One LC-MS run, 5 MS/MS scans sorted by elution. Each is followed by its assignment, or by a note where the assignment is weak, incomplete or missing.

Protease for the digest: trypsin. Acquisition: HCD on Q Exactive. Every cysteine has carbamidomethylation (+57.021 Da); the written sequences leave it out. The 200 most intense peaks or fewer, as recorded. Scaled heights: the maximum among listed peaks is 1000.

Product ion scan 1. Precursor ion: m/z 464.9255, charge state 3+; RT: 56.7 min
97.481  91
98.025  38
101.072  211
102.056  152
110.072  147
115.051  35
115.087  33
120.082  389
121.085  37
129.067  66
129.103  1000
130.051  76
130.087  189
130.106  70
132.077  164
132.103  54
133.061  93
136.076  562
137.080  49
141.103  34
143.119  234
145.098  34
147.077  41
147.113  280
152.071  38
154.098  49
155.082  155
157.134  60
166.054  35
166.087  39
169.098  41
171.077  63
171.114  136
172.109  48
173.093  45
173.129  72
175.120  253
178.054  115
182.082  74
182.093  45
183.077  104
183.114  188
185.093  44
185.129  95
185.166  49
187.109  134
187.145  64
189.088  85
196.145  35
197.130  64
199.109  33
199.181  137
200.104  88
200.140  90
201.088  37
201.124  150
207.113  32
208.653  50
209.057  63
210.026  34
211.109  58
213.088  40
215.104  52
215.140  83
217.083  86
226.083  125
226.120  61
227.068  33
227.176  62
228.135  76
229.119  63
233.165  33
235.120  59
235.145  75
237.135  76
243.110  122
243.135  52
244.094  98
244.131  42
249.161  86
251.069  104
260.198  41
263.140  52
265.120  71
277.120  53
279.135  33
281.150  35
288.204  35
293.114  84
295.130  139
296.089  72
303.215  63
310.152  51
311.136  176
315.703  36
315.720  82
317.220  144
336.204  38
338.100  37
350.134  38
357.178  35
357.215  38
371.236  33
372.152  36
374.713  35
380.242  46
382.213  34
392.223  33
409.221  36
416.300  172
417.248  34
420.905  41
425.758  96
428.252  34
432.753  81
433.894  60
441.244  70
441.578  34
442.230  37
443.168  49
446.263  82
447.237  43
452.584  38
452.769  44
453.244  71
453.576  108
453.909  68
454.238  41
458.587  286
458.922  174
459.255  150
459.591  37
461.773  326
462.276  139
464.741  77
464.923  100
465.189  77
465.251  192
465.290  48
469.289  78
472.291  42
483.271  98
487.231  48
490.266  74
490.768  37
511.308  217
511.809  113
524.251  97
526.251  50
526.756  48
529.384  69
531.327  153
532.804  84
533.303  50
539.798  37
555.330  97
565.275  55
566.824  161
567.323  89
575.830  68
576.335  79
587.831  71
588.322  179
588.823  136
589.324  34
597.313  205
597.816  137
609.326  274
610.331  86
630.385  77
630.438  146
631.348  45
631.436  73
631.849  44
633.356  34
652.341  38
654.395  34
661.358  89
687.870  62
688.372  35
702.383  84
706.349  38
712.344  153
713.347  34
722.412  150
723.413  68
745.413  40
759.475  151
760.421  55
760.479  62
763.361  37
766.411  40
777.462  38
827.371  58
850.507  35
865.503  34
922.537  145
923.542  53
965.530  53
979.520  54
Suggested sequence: QAQVDKLYEGLK with an M+1 precursor, probability 99%
Backbone bonds with an ion: 10 of 11
Annotation:
  101.072 a1+
  102.056 imm E
  129.103 y1-H2O+
  130.087 y1-NH3+
  130.106 y1-H2O+ 13C
  136.076 imm Y
  137.080 imm Y 13C
  147.113 y1+
  172.109 a2+
  182.093 b2-H2O+
  183.077 b2-NH3+
  200.104 b2+
  260.198 y2+
  310.152 b3-H2O+
  311.136 b3-NH3+
  317.220 y3+
  350.134 int YEG
  357.215 int DKL
  392.223 b7++
  409.221 b4-H2O+
  417.248 y7-NH3++
  425.758 y7++
  428.252 y4-H2O+
  446.263 y4+
  458.587 precursor-H2O+++
  458.922 precursor-H2O+++ 13C
  459.255 precursor-H2O+++ 13C2
  459.591 precursor-H2O+++ 13C3
  483.271 y8++
  524.251 b5-H2O+
  532.804 y9++
  533.303 y9++ 13C
  587.831 y10-H2O++
  588.322 y10-NH3++
  588.823 y10-NH3++ 13C
  589.324 y10-NH3++ 13C2
  609.326 y5+
  610.331 y5+ 13C
  652.341 b6-H2O+
  722.412 y6+
  723.413 y6+ 13C
  766.411 b7-NH3+
  850.507 y7+
  965.530 y8+

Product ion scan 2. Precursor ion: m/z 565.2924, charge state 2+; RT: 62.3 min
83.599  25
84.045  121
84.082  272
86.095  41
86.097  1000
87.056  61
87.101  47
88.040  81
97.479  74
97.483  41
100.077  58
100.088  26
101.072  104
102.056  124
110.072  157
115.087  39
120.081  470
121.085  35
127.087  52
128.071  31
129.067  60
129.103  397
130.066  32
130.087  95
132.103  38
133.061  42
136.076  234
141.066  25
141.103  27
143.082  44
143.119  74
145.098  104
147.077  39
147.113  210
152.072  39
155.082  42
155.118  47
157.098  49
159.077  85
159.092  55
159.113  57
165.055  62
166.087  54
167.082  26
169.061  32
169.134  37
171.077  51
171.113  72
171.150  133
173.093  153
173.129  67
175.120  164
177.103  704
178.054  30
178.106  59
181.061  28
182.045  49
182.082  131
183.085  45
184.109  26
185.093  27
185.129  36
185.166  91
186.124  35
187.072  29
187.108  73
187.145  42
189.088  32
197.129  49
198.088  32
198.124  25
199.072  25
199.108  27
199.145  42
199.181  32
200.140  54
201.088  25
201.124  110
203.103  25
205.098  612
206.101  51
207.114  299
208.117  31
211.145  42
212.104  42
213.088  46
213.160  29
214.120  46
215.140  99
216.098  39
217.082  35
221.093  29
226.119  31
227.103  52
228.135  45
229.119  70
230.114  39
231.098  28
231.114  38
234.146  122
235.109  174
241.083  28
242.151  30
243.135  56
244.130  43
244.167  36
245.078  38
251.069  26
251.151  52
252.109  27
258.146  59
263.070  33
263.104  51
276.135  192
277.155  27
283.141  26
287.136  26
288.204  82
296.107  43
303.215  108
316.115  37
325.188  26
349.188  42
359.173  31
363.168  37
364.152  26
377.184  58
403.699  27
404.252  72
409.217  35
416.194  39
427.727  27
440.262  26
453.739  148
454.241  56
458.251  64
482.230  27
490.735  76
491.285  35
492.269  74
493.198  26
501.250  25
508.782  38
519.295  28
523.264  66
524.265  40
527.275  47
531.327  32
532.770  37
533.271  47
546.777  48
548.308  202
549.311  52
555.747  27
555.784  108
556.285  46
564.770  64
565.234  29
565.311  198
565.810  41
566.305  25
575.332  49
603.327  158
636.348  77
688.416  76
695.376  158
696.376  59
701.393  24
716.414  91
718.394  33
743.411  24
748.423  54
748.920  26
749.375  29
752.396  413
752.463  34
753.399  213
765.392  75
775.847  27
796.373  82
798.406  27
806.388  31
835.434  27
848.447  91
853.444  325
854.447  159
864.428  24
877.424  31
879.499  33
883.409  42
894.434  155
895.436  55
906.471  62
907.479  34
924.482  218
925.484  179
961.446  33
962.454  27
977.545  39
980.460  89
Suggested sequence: GFATGFGSGLSK with an M+1 precursor, probability 99%
Backbone bonds with an ion: 9 of 11
Annotation:
  84.082 imm K-NH3
  86.097 imm L/I
  87.101 imm L/I 13C
  120.081 imm F
  121.085 imm F 13C
  129.103 y1-H2O+
  130.087 y1-NH3+
  141.066 int TG-H2O
  143.119 int GL-CO
  145.098 int AT-CO
  147.113 y1+
  155.082 int AT-H2O
  159.077 int TG
  171.113 int GL
  173.093 int AT
  173.129 int LS-CO
  177.103 a2+
  178.106 a2+ 13C
  201.124 int LS
  205.098 b2+
  206.101 b2+ 13C
  212.104 int ATG-H2O
  230.114 int ATG
  234.146 y2+
  258.146 int SGL
  276.135 b3+
  349.188 a4+
  359.173 b4-H2O+
  363.168 int TGFG
  377.184 b4+
  404.252 y4+
  416.194 b5-H2O+
  453.739 y10-H2O++
  454.241 y10-H2O++ 13C
  491.285 y5+
  527.275 y11-H2O++
  548.308 y6+
  549.311 y6+ 13C
  555.784 precursor-H2O++
  556.285 precursor-H2O++ 13C
  695.376 y7+
  696.376 y7+ 13C
  752.396 y8+
  753.399 y8+ 13C
  835.434 y9-H2O+
  853.444 y9+
  854.447 y9+ 13C
  877.424 b10-H2O+
  906.471 y10-H2O+
  907.479 y10-H2O+ 13C
  924.482 y10+
  925.484 y10+ 13C

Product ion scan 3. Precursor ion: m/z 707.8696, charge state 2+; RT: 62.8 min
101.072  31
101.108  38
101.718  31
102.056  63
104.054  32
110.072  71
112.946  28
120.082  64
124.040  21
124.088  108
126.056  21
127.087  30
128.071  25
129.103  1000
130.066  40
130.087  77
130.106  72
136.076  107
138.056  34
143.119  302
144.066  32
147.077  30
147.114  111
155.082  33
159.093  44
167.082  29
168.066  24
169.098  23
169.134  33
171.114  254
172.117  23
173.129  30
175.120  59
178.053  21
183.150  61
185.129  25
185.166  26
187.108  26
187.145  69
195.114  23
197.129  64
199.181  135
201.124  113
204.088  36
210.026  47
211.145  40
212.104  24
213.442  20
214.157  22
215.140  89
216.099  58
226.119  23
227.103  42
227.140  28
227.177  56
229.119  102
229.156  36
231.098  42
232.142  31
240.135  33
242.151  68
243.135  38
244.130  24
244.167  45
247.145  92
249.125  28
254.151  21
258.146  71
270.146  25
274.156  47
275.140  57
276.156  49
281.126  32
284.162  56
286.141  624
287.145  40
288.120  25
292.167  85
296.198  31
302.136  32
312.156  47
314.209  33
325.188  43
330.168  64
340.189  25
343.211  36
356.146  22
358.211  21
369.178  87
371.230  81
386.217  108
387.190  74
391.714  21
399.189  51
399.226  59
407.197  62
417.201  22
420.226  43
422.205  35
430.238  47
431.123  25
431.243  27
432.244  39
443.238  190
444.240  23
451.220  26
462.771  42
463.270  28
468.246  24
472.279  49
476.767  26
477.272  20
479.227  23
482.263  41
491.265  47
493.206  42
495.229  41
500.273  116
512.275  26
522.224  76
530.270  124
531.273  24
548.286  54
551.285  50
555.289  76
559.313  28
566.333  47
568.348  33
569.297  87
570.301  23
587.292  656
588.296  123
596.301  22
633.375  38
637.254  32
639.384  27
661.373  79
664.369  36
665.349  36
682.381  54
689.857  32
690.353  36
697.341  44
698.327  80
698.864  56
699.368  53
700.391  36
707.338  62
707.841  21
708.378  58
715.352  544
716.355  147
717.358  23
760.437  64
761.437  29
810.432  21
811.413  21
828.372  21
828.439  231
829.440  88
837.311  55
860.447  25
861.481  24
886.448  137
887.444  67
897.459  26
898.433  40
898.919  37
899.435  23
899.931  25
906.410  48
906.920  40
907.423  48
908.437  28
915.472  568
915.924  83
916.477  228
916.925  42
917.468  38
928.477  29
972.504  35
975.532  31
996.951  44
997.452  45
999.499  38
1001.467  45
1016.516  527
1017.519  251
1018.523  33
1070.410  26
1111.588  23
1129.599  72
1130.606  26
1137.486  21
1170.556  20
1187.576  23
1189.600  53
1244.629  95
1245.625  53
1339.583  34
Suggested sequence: GIDLTSLQGSGPGGR, probability 75%
Annotation:
  101.072 imm Q
  127.087 int GP-CO
  143.119 a2+
  155.082 int GP
  171.114 b2+
  172.117 b2+ 13C
  173.129 int SL-CO
  175.120 y1+
  187.145 int LT-CO
  197.129 int LT-H2O
  201.124 int SL
  212.104 int GPG
  214.157 int LQ-CO
  215.140 int LT
  229.119 int ID
  232.142 y2+
  242.151 int LQ
  258.146 a3+
  286.141 b3+
  287.145 b3+ 13C
  312.156 int DLT-H2O
  330.168 int DLT
  371.230 a4+
  386.217 y4+
  399.226 b4+
  417.201 int DLTS
  443.238 y5+
  444.240 y5+ 13C
  472.279 a5+
  482.263 b5-H2O+
  500.273 b5+
  530.270 y6+
  531.273 y6+ 13C
  569.297 b6-H2O+
  570.301 b6-H2O+ 13C
  587.292 y7+
  588.296 y7+ 13C
  682.381 b7-H2O+
  697.341 y8-H2O+
  698.327 y8-NH3+
  698.864 precursor-H2O++
  699.368 precursor-H2O++ 13C
  700.391 b7+
  715.352 y8+
  716.355 y8+ 13C
  717.358 y8+ 13C2
  810.432 b8-H2O+
  897.459 y10-H2O+
  898.433 y10-NH3+
  899.435 y10-NH3+ 13C
  915.472 y10+
  916.477 y10+ 13C
  972.504 b10+
  999.499 y11-NH3+
  1016.516 y11+
  1017.519 y11+ 13C
  1018.523 y11+ 13C2
  1111.588 y12-H2O+
  1129.599 y12+
  1130.606 y12+ 13C
  1244.629 y13+
  1245.625 y13+ 13C

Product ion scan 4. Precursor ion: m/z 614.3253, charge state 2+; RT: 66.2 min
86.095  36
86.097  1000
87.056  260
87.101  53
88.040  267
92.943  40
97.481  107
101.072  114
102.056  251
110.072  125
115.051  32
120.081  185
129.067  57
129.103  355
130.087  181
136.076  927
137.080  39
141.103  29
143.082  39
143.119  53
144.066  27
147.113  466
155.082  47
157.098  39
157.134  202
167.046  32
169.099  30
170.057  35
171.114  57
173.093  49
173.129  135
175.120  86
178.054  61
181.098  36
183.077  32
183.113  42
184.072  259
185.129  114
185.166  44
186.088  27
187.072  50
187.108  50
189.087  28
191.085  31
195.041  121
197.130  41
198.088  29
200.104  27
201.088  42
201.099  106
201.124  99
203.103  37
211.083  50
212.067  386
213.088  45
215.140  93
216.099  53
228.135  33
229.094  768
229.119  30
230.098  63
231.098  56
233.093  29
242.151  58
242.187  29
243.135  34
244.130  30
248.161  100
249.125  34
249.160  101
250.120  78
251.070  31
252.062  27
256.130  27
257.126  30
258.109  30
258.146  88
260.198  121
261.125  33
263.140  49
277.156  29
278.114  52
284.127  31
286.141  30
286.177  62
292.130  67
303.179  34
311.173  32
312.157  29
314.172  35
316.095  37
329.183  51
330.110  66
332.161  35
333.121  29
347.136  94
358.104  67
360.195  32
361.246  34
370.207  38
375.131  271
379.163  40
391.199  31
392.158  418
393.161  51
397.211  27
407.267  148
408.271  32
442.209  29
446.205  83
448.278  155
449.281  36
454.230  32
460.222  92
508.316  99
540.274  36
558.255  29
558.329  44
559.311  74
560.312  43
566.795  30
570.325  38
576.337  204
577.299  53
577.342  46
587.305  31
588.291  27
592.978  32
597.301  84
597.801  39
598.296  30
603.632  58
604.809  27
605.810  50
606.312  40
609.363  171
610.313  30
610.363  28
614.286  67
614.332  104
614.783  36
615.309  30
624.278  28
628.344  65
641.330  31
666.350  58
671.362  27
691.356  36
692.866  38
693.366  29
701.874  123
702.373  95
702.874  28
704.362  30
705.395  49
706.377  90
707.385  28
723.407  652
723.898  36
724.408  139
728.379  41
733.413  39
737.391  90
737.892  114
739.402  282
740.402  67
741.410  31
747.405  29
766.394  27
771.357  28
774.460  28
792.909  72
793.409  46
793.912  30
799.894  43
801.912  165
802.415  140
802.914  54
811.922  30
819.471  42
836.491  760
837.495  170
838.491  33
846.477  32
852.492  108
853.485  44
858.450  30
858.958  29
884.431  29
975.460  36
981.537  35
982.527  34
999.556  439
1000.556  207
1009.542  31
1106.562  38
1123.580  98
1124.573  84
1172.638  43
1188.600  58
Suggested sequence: NNYLNTTFIK, probability 99%
Precursor error: +5.3 ppm | Backbone bonds with an ion: 8 of 9
Annotation:
  86.097 imm L/I
  87.056 a1+
  87.101 imm L/I 13C
  120.081 imm F
  129.103 y1-H2O+
  130.087 y1-NH3+
  136.076 imm Y
  137.080 imm Y 13C
  147.113 y1+
  198.088 int NT-H2O
  201.099 a2+
  203.103 int TT
  211.083 b2-H2O+
  212.067 b2-NH3+
  216.099 int NT
  228.135 int LN
  229.094 b2+
  230.098 b2+ 13C
  242.187 y2-H2O+
  249.125 int TF
  249.160 int YL-CO
  250.120 int NY-CO
  260.198 y2+
  277.156 int YL
  278.114 int NY
  311.173 int LNT-H2O
  329.183 int LNT
  375.131 b3-NH3+
  391.199 int NYL
  392.158 b3+
  393.161 b3+ 13C
  407.267 y3+
  408.271 y3+ 13C
  508.316 y4+
  605.810 precursor-NH3++
  606.312 precursor-NH3++ 13C
  609.363 y5+
  610.363 y5+ 13C
  705.395 y6-H2O+
  706.377 y6-NH3+
  707.385 y6-NH3+ 13C
  723.407 y6+
  724.408 y6+ 13C
  819.471 y7-NH3+
  836.491 y7+
  837.495 y7+ 13C
  838.491 y7+ 13C2
  981.537 y8-H2O+
  982.527 y8-NH3+
  999.556 y8+
  1000.556 y8+ 13C

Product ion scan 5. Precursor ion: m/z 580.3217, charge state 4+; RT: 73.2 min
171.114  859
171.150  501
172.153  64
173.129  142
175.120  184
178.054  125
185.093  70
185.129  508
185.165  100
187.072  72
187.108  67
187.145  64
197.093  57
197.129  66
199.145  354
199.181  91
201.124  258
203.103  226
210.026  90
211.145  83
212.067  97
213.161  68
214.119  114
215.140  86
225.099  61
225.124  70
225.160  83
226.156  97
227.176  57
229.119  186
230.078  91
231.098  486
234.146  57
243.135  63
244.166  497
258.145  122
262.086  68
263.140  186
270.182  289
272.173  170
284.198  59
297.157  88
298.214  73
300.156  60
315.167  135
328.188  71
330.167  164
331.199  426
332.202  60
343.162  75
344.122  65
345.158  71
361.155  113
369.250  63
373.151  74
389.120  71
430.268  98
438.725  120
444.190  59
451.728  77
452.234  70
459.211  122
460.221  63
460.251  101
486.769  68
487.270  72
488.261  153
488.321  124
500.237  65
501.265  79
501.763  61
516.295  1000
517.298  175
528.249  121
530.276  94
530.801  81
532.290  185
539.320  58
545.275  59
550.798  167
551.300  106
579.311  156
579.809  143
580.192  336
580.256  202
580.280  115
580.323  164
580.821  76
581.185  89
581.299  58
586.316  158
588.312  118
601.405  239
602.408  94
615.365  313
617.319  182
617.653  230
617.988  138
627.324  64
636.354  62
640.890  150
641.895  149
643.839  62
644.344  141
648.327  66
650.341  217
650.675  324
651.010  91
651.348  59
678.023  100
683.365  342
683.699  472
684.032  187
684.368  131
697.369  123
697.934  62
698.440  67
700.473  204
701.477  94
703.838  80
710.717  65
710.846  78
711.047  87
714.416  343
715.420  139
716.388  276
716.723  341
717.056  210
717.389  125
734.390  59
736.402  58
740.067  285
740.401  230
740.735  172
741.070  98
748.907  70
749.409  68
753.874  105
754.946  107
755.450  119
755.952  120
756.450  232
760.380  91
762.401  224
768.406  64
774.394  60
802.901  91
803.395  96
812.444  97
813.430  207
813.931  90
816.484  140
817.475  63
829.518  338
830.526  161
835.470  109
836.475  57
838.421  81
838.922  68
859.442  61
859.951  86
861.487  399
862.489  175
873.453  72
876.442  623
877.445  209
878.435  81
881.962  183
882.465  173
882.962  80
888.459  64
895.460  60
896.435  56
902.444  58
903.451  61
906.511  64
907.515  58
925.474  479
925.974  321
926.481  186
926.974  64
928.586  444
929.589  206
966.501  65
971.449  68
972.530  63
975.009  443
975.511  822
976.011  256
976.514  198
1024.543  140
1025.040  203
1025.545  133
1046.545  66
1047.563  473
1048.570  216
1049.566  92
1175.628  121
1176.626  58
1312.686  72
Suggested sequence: VAVVVSHELAHQWFGNIVSPK with an M+1 precursor, probability 99%
Backbone bonds with an ion: 16 of 20
Annotation:
  171.114 b2+
  226.156 y2-H2O+
  244.166 y2+
  270.182 b3+
  298.214 int VVV
  331.199 y3+
  332.202 y3+ 13C
  369.250 b4+
  430.268 y4+
  588.312 y10++
  617.319 y16+++
  617.653 y16+++ 13C
  617.988 y16+++ 13C2
  648.327 y11-NH3++
  650.341 y17+++
  650.675 y17+++ 13C
  651.010 y17+++ 13C2
  651.348 y17+++ 13C3
  683.365 y18+++
  683.699 y18+++ 13C
  684.032 y18+++ 13C2
  684.368 y18+++ 13C3
  714.416 y7+
  715.420 y7+ 13C
  716.388 y19+++
  716.723 y19+++ 13C
  717.056 y19+++ 13C2
  717.389 y19+++ 13C3
  740.067 y20+++
  740.401 y20+++ 13C
  740.735 y20+++ 13C2
  741.070 y20+++ 13C3
  748.907 y13++
  749.409 y13++ 13C
  813.430 y14++
  813.931 y14++ 13C
  861.487 y8+
  862.489 y8+ 13C
  873.453 y15-NH3++
  881.962 y15++
  882.465 y15++ 13C
  882.962 y15++ 13C2
  925.474 y16++
  925.974 y16++ 13C
  926.481 y16++ 13C2
  926.974 y16++ 13C3
  966.501 y17-NH3++
  975.009 y17++
  975.511 y17++ 13C
  976.011 y17++ 13C2
  976.514 y17++ 13C3
  1024.543 y18++
  1025.040 y18++ 13C
  1025.545 y18++ 13C2
  1047.563 y9+
  1048.570 y9+ 13C
  1049.566 y9+ 13C2
  1175.628 y10+
  1176.626 y10+ 13C
  1312.686 y11+